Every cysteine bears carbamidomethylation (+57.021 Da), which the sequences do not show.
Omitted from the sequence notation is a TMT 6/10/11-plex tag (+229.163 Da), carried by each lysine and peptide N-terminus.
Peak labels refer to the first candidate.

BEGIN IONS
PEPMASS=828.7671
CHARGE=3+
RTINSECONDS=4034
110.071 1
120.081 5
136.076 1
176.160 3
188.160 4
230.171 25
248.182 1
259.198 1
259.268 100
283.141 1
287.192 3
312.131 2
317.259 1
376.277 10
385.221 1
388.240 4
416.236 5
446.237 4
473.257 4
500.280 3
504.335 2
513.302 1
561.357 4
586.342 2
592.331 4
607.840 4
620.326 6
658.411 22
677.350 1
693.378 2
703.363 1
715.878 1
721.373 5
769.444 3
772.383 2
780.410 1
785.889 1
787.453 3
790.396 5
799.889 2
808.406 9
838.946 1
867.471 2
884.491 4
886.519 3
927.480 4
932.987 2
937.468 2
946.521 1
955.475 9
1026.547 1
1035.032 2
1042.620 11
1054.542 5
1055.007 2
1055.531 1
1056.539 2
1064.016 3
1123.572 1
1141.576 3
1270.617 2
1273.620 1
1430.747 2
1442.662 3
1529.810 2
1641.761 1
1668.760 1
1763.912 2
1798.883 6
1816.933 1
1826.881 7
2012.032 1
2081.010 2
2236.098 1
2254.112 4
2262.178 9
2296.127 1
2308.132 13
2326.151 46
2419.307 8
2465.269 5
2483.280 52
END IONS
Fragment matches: {"whole tag": 230.171, "y4": 658.411, "y7": 1042.620, "y1": 376.277, "b7": 955.475, "b6": 808.406, "b15": 1826.881, "a15": 1798.883, "b4": 620.326, "immonium F": 120.081, "b2": 416.236, "b8": 1054.542, "b6-H2O": 790.396, "b5": 721.373, "a4": 592.331, "y9^2": 607.840, "a7": 927.480, "b3": 473.257, "y3": 561.357, "a2": 388.240, "b12": 1442.662, "b9": 1141.576, "y6": 886.519, "y5": 787.453, "y5-H2O": 769.444, "b1": 287.192, "b10": 1270.617, "b13^2": 799.889, "y14": 1763.912, "y17^2": 1035.032, "y11": 1430.747, "a5": 693.378, "y12": 1529.810, "b7-H2O": 937.468, "y15^2": 932.987, "y2": 504.335, "b18^2": 1055.007, "a6": 780.410, "b5-H2O": 703.363, "y16": 2012.032, "y13^2": 838.946, "y11^2": 715.878, "a8": 1026.547, "internal-PGQ": 283.141, "y7-NH3^2": 513.302, "b9-H2O": 1123.572, "y5-H2O^2": 385.221, "a1": 259.198}
Best match: GEGFTSFVSEGDRVEPGQK
Est. probability: 99%
Modifications: only the fixed ones
Elemental formula: C103[13C]8H172N26[15N]2O36
Mass error: +3.9 ppm
Explained intensity: 42%
Backbone bonds with an ion: 17 of 18
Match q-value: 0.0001
Protein match: PTS system glucose-specific EIICBA component (ptsG, P20166)
Residues: 630-648
Organism: Bacillus subtilis
Stretches of unproven order: G11-D12

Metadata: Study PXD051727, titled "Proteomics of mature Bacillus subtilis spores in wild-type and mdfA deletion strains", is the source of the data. The sample was obtained from Bacillus subtilis PY79. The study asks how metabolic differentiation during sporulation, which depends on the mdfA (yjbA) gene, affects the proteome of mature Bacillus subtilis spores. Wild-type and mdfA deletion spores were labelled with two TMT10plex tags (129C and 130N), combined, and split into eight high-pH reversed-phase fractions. Sample details: strain: PY79; material: mature spores; extract: high pH reversed-phase peptide fraction; fraction: 3. The digesting enzyme was trypsin. The mass spectrometer used for acquisition was Orbitrap Fusion.